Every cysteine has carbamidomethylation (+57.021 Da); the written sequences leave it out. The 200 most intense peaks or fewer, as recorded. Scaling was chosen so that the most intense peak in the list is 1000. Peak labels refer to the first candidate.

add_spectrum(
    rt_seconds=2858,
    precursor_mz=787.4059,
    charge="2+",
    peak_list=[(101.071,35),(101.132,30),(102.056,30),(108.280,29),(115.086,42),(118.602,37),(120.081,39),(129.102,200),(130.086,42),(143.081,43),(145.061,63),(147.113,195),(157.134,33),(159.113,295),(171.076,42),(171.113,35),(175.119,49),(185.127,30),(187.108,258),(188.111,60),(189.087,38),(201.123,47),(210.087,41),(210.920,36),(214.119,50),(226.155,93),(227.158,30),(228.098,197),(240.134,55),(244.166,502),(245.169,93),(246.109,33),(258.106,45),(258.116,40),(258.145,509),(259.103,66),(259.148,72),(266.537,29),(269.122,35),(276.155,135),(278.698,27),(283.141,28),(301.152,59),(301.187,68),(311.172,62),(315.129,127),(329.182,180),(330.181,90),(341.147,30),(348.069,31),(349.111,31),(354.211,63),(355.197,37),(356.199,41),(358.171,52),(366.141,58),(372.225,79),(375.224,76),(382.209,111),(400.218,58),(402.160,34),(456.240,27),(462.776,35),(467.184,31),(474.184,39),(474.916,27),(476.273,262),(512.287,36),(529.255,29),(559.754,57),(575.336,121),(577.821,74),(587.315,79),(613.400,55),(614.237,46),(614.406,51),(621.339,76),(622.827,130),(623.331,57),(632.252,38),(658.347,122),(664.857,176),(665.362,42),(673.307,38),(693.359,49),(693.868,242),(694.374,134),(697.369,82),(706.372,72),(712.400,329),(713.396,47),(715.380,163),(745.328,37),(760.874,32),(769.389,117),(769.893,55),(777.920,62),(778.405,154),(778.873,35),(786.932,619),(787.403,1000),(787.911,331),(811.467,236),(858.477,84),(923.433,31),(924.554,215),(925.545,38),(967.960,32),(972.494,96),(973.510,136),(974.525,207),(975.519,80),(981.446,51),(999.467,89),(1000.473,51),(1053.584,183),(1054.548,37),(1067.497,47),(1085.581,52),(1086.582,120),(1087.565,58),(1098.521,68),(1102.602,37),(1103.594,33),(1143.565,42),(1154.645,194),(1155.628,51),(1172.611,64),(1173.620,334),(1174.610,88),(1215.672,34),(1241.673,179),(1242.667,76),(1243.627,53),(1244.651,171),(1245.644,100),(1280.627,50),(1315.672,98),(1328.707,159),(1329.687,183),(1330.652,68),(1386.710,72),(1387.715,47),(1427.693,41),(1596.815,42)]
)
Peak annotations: 147.113 = y1 | 276.155 = y2 | 375.224 = y3 | 476.273 = y4 | 575.336 = y5 | 712.400 = y6 | 811.467 = y7 | 924.554 = y8 | 462.776 = y8++ | 1053.584 = y9 | 1154.645 = y10 | 577.821 = y10++ | 1241.673 = y11 | 621.339 = y11++ | 1328.707 = y12 | 664.857 = y12++ | 715.380 = y13++ | 145.061 = b2 | 246.109 = b3 | 999.467 = b10 | 1427.693 = b14 | 129.102 = y1-H2O | 130.086 = y1-NH3 | 258.145 = y2-H2O | 706.372 = y13-H2O++ | 228.098 = b3-H2O | 315.129 = b4-H2O | 402.160 = b5-H2O | 632.252 = b7-H2O | 745.328 = b8-H2O | 778.405 = precursor-H2O++ | 787.403 = precursor++ | 171.076 = int ST-H2O | 189.087 = int ST | 201.123 = int VT | 102.056 = Imm-E | 259.148 = y2-H2O 13C | 665.362 = y12++ 13C | 787.911 = precursor++ 13C | 1000.473 = b10 13C | 1242.667 = y11 13C
Best match: GSTSSTELVHVTVEK, 99%
Modified residues: none
Elemental formula: C66H112N18O26
Precursor mass error: -1.4 ppm
Explained intensity: 43%
Stretches of unproven order: G1-S2

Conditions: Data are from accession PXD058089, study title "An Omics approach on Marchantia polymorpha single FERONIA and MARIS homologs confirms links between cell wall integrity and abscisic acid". Sampled organism(s): Marchantia polymorpha. Sample details: run type: fraction series; material: thallus with rhizoids; pooled conditions: Tak-1, Tak-2, Mpfer-1, Mpmri-1; extract: strong cation exchange fractionation; fraction: SCX fraction 5. The protein sample was treated with trypsin for digestion. Setup: Q Exactive Plus, HCD.